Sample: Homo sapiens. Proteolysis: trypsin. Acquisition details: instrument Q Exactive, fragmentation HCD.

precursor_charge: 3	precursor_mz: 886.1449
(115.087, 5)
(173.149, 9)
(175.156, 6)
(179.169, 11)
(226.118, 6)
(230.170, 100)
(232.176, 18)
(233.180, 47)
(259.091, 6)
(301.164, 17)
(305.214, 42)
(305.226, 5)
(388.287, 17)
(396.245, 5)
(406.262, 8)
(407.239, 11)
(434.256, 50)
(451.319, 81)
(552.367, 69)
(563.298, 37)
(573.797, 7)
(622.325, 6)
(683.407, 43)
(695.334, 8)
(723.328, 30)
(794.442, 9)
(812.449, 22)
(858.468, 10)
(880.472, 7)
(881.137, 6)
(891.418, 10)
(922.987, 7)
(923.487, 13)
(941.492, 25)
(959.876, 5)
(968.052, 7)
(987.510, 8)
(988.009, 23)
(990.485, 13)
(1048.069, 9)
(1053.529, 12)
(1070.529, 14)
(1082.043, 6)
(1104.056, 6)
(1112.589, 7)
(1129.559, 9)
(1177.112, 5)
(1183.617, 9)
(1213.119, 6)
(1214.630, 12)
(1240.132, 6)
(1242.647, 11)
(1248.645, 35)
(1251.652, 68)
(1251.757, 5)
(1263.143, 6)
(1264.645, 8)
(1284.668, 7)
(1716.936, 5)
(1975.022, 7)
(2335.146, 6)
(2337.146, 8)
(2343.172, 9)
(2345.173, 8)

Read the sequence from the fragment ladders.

Precursor (3+) at m/z 886.1449: neutral mass 2655.413 Da.

y ladder as read from the C-terminus, with water plus a proton (19.018) as the base:
y1 451.319: +432.301 = K(+304.21)
y2 552.367: +101.048 = T
y3 683.407: +131.040 = M
y4 812.449: +129.042 = E
y5 941.492: +129.043 = E
y6 1070.529: +129.037 = E
y7 1183.617: +113.088 = L/I
y8 1284.668: +101.051 = T
Delta (MH+ - last y): 1371.75 = a gap, left open

b series read N-terminus first; origin at a proton (1.007):
b1 434.256: +433.249 = E with the terminal +304.21
b2 563.298: +129.042 = E
b3 723.328: +160.030 = C(+57.02)
b5 891.418: +168.090 = a gap that may be A + P (this step gives no order)
b6 990.485: +99.067 = V

Joining the ladders at b 990.485 and y 1284.668: 382.27 = a gap, left open

That gives (tmtpro)-EEC(cam)<168.090>V<382.27>TLEEEMTK(tmtpro); these steps do not settle the rest. Mass does not tell L from I, so L stands for either.

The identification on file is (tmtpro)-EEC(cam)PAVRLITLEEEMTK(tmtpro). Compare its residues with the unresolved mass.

- PA: calculated 168.090, observed 168.090
- RLI: calculated 382.269, observed 382.27
Whole peptide: calculated 2655.411 Da, measured 2655.413.

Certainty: 0.99
Matched peaks: 259.091 is internal-EE, 305.214 is cleaved tag, 406.262 is a1, 434.256 is b1, 451.319 is y1, 552.367 is y2, 563.298 is b2, 573.797 is b7++, 683.407 is y3, 695.334 is a3, 723.328 is b3, 794.442 is y4-H2O, 812.449 is y4, 858.468 is b12++, 880.472 is prec-NH3+++, 891.418 is b5, 922.987 is b13++, 923.487 is y5-H2O, 941.492 is y5, 987.510 is b14++, 990.485 is b6, 1070.529 is y6, 1129.559 is b7-NH3, 1183.617 is y7, 1242.647 is b8-NH3, 1284.668 is y8